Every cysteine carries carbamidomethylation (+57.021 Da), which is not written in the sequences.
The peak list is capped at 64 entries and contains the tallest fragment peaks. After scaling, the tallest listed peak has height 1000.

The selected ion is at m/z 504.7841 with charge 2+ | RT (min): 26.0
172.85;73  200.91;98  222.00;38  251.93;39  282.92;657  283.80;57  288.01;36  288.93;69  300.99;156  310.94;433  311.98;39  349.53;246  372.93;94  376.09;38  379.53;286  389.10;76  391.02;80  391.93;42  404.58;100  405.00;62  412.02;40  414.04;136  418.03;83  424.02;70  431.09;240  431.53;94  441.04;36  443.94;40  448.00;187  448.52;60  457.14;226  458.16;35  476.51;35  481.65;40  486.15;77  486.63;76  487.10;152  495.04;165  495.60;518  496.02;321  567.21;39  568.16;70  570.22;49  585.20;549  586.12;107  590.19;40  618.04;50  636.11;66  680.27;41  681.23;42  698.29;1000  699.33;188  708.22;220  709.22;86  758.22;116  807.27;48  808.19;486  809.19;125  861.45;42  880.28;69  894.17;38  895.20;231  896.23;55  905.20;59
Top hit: FYIQRPGK
Confidence in the match: very strong, 99%
Modifications: none; Calculated mass: 1007.5553 Da; Precursor error: -1.6 ppm; Matched intensity: 54%; Bond coverage: 5 of 7; Order not fixed by the main ion series: P6-K8
Peak annotations: 300.99 is y3 | 457.14 is y4 | 585.20 is y5 | 698.29 is y6 | 349.53 is y6^2 | 861.45 is y7 | 431.09 is y7^2 | 310.94 is b2 | 424.02 is b3 | 708.22 is b5 | 567.21 is y5-H2O | 568.16 is y5-NH3 | 681.23 is y6-NH3 | 282.92 is a2 | 495.60 is precursor-H2O^2 | 458.16 is y4+i | 586.12 is y5+i | 699.33 is y6+i | 709.22 is b5+i

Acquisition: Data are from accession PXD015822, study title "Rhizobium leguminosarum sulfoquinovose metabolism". Source organism: Rhizobium cf. leguminosarum. Protease: trypsin. Instrument used: LTQ Orbitrap Elite. Fragmentation used: CID. The fragment scans are low resolution (about ±0.5 m/z).